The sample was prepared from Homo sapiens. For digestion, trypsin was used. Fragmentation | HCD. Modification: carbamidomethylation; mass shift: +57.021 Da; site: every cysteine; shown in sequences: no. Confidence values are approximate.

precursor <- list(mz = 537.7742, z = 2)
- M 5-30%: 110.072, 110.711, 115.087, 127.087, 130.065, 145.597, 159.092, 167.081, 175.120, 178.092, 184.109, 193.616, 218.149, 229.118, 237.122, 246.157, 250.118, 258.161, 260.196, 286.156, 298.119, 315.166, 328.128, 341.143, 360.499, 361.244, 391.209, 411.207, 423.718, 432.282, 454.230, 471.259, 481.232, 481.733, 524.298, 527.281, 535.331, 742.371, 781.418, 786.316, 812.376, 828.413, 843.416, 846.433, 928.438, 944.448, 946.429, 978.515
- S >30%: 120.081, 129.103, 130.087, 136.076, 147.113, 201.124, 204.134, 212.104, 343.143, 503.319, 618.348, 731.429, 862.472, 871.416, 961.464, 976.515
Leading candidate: PNMIDAATLK isolated at M+1
Reliability: 0.90
Competing matches: LDELRDEGK [0.05]
Modified residues: none | Formula: C46H80N12O15S | Monoisotopic mass: 1072.5587 Da | Explained intensity: 46% | From protein: Fibrinogen gamma chain (FGG, P02679) | Taxon: Homo sapiens | Neutral mass: 1073.534 Da (M+1 peak) | Residues whose order the peaks leave open: none
Explained peaks (first sequence):
m/z 147.11: y(1) +K
m/z 260.20: y(2) +L
m/z 361.24: y(3) +T
m/z 432.28: y(4) +A
m/z 503.32: y(5) +A
m/z 618.35: y(6) +D
m/z 731.43: y(7) +I
m/z 862.47: y(8) +M
m/z 976.52: y(9) +N
m/z 212.10: b(2) +PN
m/z 343.14: b(3) +M
m/z 129.10: y(1)-H2O
m/z 130.09: y(1)-NH3
m/z 184.11: a(2)